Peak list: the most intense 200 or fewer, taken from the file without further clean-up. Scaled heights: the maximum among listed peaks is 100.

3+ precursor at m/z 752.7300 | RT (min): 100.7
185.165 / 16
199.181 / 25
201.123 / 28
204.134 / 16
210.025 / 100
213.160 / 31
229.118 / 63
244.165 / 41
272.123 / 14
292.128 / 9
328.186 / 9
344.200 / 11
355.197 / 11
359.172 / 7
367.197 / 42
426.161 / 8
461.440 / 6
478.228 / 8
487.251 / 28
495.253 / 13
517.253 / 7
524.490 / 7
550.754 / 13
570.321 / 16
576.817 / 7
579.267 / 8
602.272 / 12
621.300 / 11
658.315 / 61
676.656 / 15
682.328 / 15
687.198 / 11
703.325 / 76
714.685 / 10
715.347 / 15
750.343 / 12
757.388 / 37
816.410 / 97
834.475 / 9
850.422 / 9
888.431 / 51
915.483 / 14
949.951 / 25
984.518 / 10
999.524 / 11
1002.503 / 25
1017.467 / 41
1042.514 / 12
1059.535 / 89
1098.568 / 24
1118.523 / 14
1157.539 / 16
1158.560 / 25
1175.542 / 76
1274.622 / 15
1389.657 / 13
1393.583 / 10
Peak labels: 244.165 = y2 +PK; 487.251 = y4 +DQ; 602.272 = y5 +D; 703.325 = y6 +T; 816.410 = y7 +L; 915.483 = y8 +V; 1002.503 = y9 +S; 1059.535 = y10 +G; 570.321 = b6; 984.518 = b10; 1098.568 = b11 +N; 355.197 = y3-NH3; 1042.514 = y10-NH3; 272.123 = internal DGV
What it could be:
  AKDGVVLATENVGSVLTDDQPK | 99%
Elemental formula: C96H162N26O36; Monoisotopic mass: 2255.1645 Da; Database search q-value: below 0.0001; Taxon: Caenorhabditis elegans; Measured neutral mass: 2255.168 Da; Residues the ladder does not order: A1-V6, L7-E10, D19-Q20, P21-K22

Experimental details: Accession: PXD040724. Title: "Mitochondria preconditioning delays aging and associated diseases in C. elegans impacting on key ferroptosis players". Sample species: Caenorhabditis elegans. Conditions of this sample: material: whole worms; extract: tryptic digest of worm lysate. The protease used was trypsin. The experiment used Q Exactive as its mass spectrometer.